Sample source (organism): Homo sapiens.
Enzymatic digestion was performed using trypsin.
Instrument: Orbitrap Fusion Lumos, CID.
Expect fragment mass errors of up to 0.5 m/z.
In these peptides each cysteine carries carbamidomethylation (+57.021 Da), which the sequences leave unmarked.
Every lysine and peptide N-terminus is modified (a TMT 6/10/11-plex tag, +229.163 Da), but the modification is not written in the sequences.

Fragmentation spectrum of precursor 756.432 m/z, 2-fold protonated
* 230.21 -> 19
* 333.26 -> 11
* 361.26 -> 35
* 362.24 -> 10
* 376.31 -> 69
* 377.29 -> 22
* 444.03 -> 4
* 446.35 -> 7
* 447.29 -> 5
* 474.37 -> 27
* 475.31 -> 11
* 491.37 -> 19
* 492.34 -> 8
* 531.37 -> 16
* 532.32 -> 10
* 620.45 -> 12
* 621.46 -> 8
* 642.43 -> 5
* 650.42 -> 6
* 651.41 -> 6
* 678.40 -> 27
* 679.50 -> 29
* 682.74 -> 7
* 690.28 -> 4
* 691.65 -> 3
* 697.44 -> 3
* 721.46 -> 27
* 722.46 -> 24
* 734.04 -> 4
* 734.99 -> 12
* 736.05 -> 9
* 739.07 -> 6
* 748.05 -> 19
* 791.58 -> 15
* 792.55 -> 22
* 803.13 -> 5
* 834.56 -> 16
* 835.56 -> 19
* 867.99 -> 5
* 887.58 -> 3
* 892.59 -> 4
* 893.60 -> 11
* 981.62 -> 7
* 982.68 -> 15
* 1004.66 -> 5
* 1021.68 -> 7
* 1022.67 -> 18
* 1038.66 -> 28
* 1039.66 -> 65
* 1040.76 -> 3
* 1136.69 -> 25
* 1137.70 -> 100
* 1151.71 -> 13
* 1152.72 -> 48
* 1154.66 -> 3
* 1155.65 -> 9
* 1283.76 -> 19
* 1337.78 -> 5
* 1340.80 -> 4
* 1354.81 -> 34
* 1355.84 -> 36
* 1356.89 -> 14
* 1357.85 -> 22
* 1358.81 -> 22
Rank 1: MIGFLTEDK
Conf.: 99%
Molecular formula: C63[13C]8H116N12[15N]2O19S
Calculated monoisotopic mass: 1510.8471 Da
Explained intensity: 38%
Taxon: Homo sapiens
Observed mass: 1510.849 Da
Stretches of unproven order: none
Peaks accounted for: a1 = 333.26; b1 = 361.26; b1 iso1 = 362.24; y1 = 376.31; y1 iso1 = 377.29; a2 = 446.35; b2 = 474.37; b2 iso1 = 475.31; y2 = 491.37; y2 iso1 = 492.34; b3 = 531.37; y3 = 620.45; a4 = 650.42; b4 = 678.40; y4 = 721.46; b5 = 791.58; y5 = 834.56; b6 = 892.59; y6 = 981.62; y7 = 1038.66; b8 = 1136.69; y8 = 1151.71